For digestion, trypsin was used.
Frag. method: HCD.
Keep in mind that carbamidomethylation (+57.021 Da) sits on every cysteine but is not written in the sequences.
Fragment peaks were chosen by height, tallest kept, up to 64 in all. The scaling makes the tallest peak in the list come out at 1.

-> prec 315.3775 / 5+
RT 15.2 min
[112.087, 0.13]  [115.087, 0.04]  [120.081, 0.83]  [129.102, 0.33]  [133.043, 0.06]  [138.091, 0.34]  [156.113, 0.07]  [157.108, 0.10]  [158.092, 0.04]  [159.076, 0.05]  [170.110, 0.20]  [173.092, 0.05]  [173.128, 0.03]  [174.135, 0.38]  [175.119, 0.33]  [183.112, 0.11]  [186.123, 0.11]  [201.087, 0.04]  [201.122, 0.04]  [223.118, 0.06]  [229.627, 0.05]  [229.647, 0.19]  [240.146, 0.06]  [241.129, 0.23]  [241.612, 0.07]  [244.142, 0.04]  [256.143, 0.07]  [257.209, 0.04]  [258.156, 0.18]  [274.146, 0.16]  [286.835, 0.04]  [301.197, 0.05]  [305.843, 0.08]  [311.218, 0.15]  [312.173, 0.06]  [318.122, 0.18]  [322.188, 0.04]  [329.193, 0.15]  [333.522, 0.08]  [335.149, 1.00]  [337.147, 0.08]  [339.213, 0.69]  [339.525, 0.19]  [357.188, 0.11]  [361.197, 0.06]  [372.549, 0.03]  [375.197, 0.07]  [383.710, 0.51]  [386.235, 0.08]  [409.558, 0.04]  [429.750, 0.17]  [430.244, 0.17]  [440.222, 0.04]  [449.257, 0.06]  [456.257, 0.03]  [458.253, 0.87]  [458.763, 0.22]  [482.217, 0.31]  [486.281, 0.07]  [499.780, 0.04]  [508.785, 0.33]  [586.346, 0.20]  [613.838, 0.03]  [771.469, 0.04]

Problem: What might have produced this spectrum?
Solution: TRAEVTGSGKKPWR
Certainty: almost certain, 99%
Not ruled out: none

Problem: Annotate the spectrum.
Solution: imm. R-NH3 (112.087), y1-H2O (157.108), y1-NH3 (158.092), y1 (175.119), y3^2 (229.627), b2-H2O (240.146), b2-NH3 (241.129), b2 (258.156), y7^3 (286.835), a3 (301.197), y8^3 (305.843), b3 (329.193), y9^3 (339.525), internal-RAE (357.188), y2 (361.197), y6^2 (386.235), y7^2 (429.750), b4-H2O (440.222), y8-H2O^2 (449.257), internal-RAEV (456.257), y3 (458.253), y9-H2O^2 (499.780), y9^2 (508.785), y4 (586.346), y11-H2O^2 (613.838), y6 (771.469)

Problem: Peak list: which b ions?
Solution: b2 and b3.

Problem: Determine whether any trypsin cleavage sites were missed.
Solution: 2 skipped, after R2 and K10.